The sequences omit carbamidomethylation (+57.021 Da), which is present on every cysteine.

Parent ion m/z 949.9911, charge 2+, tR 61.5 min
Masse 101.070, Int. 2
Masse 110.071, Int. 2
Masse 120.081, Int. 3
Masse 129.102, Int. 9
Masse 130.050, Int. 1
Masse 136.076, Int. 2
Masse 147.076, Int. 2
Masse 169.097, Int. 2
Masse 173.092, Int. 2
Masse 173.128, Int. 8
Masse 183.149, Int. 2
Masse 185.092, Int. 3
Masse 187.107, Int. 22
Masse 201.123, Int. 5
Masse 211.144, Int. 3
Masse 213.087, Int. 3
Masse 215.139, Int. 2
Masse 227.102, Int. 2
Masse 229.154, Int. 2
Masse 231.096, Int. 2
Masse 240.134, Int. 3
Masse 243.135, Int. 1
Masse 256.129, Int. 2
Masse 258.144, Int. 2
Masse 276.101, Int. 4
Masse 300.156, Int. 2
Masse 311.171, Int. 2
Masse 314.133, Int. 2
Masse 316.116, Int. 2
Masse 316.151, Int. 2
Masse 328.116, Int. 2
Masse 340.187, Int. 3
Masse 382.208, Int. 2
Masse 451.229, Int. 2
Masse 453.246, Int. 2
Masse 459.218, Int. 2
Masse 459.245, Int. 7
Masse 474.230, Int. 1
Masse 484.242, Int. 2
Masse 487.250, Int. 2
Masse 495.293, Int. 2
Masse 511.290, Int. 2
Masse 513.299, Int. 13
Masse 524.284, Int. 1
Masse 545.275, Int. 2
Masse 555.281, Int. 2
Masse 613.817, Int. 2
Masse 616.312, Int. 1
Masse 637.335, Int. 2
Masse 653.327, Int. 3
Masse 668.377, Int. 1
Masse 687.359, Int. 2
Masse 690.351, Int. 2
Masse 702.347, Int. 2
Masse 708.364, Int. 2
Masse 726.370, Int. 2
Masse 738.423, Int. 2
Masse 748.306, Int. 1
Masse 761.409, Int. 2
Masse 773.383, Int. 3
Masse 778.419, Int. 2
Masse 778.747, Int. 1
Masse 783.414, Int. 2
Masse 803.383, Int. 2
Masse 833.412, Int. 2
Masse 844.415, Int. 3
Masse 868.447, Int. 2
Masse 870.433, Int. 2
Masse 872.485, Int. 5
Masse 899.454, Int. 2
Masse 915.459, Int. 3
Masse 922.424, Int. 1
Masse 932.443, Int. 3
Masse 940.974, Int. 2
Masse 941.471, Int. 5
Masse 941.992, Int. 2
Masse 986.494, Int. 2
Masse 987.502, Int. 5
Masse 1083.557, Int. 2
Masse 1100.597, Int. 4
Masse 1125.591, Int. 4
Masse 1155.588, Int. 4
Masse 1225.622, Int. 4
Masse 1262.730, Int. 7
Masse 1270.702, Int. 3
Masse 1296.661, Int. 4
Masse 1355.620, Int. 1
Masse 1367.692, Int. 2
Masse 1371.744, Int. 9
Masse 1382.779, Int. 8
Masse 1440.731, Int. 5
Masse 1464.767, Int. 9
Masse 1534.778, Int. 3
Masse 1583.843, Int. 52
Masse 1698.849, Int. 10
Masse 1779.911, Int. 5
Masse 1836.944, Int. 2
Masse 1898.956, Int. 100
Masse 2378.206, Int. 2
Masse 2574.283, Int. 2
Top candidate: TVDPDTGIIDRKEPLET 99%
Elemental formula: C81H135N21O31
Monoisotopic mass: 1897.9633 Da
Precursor error: +2.3 ppm
Share of listed intensity explained: 31%
Protein match: Mitochondrial amidoxime reducing component 2 (Mtarc2, Q922Q1)
Organism: Mus musculus
Observed mass: 1897.968 Da
Interpreted peaks:
a2: 173.128
b2: 201.123
y2-18: 231.096
int. PDT: 314.133
b3: 316.151
int. DPD: 328.116
int. EPL: 340.187
y4: 459.245
int. PDTGI: 484.242
y14-18(2+): 783.414
y7: 872.485
y16(2+): 899.454
parent-18(2+): 940.974
parent-17(2+): 941.471
y8: 987.502
y9-17: 1083.557
y9: 1100.597
y11: 1270.702
y12: 1371.744
b13: 1440.731
y14: 1583.843
y15: 1698.849
b16: 1779.911

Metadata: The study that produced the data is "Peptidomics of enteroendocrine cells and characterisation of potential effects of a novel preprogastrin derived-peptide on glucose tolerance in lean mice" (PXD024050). Organism: Mus musculus. Was there a digestion step? No, the peptides were measured without protease treatment. These spectra were measured on Q Exactive.